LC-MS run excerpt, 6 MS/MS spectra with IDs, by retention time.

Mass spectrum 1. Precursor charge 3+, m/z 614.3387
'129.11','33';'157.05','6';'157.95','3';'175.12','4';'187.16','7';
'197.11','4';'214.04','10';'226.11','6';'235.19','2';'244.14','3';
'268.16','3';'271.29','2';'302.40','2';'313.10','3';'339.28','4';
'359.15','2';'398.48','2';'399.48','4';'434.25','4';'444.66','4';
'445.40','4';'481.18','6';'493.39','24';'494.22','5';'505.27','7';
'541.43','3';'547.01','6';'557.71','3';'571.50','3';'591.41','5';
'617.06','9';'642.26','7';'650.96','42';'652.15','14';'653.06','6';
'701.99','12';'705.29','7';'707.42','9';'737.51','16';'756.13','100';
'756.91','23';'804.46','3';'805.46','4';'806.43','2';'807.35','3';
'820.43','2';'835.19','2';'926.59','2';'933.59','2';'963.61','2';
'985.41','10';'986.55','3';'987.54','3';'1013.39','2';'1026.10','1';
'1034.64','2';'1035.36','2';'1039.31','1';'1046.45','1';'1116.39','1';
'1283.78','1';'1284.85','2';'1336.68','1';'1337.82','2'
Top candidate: RRINHFLCEMPALIK (confidence 85%); or none of these (confidence 15%)
Peak assignments: 187.16 (y3++), 541.43 (y5), 313.10 (b2), 214.04 (b3++), 339.28 (b5++), 650.96 (b10++), 756.13 (y13-H2O++), 807.35 (b6-NH3), 129.11 (a1 or y1-H2O)

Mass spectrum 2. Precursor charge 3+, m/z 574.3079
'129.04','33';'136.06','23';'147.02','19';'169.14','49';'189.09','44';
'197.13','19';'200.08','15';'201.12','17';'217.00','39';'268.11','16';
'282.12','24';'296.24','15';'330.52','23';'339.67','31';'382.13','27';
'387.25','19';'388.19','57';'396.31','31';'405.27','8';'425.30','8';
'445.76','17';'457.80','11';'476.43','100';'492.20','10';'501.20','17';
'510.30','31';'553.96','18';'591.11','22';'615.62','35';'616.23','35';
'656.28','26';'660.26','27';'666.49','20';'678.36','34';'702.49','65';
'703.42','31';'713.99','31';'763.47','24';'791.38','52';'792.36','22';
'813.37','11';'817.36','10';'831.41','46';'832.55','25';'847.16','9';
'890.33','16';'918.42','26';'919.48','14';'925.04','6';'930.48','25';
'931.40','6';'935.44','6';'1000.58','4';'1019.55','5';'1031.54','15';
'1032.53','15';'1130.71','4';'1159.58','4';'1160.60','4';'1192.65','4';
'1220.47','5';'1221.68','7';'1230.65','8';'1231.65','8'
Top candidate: (pyro)-QRHSVSIVESNLGVGR (confidence 99%)
Peak assignments: 388.19 (y4), 501.20 (y5), 702.49 (y7), 831.41 (y8), 930.48 (y9), 1130.71 (y11), 615.62 (y12++), 268.11 (b2), 405.27 (b3), 492.20 (b4), 296.24 (b5++), 678.36 (b6), 339.67 (b6++), 791.38 (b7), 396.31 (b7++), 890.33 (b8), 445.76 (b8++), 1019.55 (b9), 510.30 (b9++), 553.96 (b10++), 1220.47 (b11), 813.37 (y8-H2O), 660.26 (b6-H2O), 387.25 (b3-H2O or b7-H2O++), 703.42 (y7 M+1), 792.36 (b7 M+1), 832.55 (y8 M+1), 931.40 (y9 M+1)

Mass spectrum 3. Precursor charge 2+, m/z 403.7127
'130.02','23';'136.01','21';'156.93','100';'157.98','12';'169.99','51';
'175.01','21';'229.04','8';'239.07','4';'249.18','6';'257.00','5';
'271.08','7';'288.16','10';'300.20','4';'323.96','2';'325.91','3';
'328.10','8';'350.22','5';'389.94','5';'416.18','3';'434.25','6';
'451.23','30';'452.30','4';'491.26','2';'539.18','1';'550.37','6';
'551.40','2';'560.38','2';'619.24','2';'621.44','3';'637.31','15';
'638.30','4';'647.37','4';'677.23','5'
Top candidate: ESAKCIR (confidence 90%)
Peak assignments: 175.01 (y1), 677.23 (y6), 416.18 (b4), 156.93 (y1-H2O), 491.26 (a5), 288.16 (y2 or b3)

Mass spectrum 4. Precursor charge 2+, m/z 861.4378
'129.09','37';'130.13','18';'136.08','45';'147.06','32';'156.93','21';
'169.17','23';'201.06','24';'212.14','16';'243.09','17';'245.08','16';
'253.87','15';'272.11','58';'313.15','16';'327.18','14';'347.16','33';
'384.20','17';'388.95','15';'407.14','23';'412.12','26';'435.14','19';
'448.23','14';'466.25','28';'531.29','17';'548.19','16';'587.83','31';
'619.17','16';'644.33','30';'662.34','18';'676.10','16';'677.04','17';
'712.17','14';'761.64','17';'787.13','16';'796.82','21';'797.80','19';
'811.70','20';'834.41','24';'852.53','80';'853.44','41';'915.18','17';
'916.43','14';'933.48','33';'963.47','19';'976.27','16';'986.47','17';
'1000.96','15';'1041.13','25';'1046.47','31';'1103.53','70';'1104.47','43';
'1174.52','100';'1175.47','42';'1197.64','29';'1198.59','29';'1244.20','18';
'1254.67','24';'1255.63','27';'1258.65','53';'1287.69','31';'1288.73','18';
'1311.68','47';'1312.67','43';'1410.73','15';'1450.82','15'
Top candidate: EAAYLAGLVSREDAEK (confidence 99%)
Peak assignments: 147.06 (y1), 347.16 (y3), 834.41 (y7), 933.48 (y8), 1046.47 (y9), 1103.53 (y10), 1174.52 (y11), 587.83 (y11++), 1287.69 (y12), 644.33 (y12++), 1450.82 (y13), 761.64 (y14++), 796.82 (y15++), 201.06 (b2), 272.11 (b3), 435.14 (b4), 548.19 (b5), 619.17 (b6), 129.09 (y1-H2O), 407.14 (a4), 852.53 (prec-H2O++), 136.08 (immonium Y), 1104.47 (y10 M+1), 1175.47 (y11 M+1), 1288.73 (y12 M+1)

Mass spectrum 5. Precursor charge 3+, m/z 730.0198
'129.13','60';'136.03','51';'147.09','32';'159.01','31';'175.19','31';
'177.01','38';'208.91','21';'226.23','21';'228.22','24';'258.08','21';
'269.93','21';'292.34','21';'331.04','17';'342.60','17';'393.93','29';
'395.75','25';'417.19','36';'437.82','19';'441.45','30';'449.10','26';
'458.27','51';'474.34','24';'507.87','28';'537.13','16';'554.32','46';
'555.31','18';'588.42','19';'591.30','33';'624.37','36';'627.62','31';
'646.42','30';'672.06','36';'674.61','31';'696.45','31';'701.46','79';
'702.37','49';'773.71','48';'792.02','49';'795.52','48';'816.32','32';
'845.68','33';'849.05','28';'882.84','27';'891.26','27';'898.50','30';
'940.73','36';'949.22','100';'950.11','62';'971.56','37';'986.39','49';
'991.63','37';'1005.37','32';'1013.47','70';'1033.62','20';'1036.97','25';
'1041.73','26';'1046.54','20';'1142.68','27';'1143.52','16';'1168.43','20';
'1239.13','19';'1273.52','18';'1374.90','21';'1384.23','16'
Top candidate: REGPNFITMEGTVSDHIER (confidence 90%)
Peak assignments: 175.19 (y1), 417.19 (y3), 1013.47 (y9), 1142.68 (y10), 1273.52 (y11), 701.46 (b6), 458.27 (b8++), 1046.54 (b9), 588.42 (b10++), 591.30 (b16+++), 898.50 (b8-NH3), 129.13 (a1), 258.08 (a2), 554.32 (y4 or b5), 1143.52 (y10 M+1)

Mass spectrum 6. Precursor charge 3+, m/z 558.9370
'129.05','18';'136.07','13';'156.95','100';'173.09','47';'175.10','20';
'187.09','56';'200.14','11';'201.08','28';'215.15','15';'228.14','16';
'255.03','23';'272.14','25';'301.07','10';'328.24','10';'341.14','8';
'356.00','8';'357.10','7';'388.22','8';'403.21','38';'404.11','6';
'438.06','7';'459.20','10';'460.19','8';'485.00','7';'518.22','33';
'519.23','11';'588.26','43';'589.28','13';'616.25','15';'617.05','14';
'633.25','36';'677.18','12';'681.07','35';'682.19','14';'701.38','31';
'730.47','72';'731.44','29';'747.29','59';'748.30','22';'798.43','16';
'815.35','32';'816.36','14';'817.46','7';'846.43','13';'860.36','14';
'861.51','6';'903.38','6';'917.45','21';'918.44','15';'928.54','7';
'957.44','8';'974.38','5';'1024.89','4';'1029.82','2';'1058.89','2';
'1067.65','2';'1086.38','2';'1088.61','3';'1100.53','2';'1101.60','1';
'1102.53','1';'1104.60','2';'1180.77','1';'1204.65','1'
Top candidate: KNLCEININDDMPR (confidence 99%)
Peak assignments: 175.10 (y1), 272.14 (y2), 403.21 (y3), 518.22 (y4), 633.25 (y5), 747.29 (y6), 860.36 (y7), 974.38 (y8), 459.20 (b4), 588.26 (b5), 701.38 (b6), 815.35 (b7), 928.54 (b8), 616.25 (y5-NH3), 957.44 (y8-NH3), 215.15 (a2), 328.24 (a3), 404.11 (y3 M+1), 519.23 (y4 M+1), 589.28 (b5 M+1), 748.30 (y6 M+1), 816.36 (b7 M+1), 861.51 (y7 M+1)

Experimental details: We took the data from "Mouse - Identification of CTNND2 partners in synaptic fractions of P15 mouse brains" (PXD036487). Organism of origin: Mus musculus. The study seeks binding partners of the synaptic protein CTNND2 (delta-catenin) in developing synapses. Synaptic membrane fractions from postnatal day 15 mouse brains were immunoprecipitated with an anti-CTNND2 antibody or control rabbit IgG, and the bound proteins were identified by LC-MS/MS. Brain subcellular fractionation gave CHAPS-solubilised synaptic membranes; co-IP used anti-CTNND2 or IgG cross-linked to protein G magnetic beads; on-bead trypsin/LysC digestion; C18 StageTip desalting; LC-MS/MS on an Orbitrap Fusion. Recorded for this sample: strain: Swiss; material: brain synaptic membrane fraction; time: postnatal day 15. Digest: trypsin. The fragmentation method was HCD, and the measurements were made on Orbitrap Fusion. The fragment scans are low resolution (about ±0.5 m/z).